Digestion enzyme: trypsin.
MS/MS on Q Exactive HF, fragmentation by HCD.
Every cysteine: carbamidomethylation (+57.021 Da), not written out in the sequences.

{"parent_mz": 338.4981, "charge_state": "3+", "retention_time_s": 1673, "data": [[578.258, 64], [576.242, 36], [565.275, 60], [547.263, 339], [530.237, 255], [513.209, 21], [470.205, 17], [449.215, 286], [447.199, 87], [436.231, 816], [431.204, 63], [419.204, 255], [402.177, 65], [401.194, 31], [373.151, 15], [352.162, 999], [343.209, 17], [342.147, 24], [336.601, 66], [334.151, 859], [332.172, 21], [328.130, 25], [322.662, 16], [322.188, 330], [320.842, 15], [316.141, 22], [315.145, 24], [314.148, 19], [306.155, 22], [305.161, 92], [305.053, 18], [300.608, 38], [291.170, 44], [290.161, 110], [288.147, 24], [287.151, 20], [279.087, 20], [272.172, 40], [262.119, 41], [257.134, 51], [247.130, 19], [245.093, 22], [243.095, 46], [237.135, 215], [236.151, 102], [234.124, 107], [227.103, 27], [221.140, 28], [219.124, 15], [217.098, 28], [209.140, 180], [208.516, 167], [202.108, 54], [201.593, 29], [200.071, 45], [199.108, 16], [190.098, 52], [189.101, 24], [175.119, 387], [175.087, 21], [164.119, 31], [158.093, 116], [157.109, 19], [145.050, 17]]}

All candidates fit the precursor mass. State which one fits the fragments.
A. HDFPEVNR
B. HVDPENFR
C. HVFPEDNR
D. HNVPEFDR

B
The number of matched b and y ions is 1 for A, 8 for B, 2 for C and 1 for D.

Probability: 99%
Fragment matches:
m/z 175.119: y1
m/z 322.188: y2
m/z 436.231: y3
m/z 565.275: y4
m/z 237.135: b2
m/z 352.162: b3
m/z 449.215: b4
m/z 578.258: b5
m/z 157.109: y1-H2O
m/z 158.093: y1-NH3
m/z 305.161: y2-NH3
m/z 419.204: y3-NH3
m/z 547.263: y4-H2O
m/z 322.662: y5-H2O++
m/z 219.124: b2-H2O
m/z 334.151: b3-H2O
m/z 431.204: b4-H2O
m/z 209.140: a2
m/z 199.108: PE-CO internal
m/z 227.103: PE internal
m/z 234.124: NF-CO internal
m/z 262.119: NF internal